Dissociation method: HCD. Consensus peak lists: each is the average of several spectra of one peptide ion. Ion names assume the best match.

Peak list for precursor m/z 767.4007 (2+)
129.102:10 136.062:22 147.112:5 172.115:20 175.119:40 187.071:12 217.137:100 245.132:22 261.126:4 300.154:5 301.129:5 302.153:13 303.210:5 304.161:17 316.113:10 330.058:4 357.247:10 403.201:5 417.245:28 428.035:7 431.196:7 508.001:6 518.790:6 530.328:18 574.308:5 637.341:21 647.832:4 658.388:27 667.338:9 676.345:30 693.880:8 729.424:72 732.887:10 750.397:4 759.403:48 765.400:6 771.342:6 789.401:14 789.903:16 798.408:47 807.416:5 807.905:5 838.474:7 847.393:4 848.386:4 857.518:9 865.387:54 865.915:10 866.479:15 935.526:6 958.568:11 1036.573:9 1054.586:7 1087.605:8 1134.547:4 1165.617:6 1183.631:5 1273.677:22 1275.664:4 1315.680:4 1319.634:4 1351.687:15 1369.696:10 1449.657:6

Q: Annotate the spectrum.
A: 175.119 (y1 +R), 304.161 (y2 +E), 417.245 (y3 +L), 530.328 (y4 +I), 658.388 (y5 +Q), 729.424 (y6 +A), 857.518 (y7 +K), 958.568 (y8 +T), 1087.605 (y9 +E), 1273.677 (y11 +GE), 637.341 (y11^2), 693.880 (y12^2 +I), 261.126 (b2 +M[Oxidation]I), 300.154 (internal IGE), 316.113 (internal GEE)

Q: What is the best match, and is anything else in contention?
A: M[Oxidation]IGEETKAQILER
Estimated probability: 99%

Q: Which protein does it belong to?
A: Tryptophan synthase beta chain (trpB, P0A879), residues 207 to 219.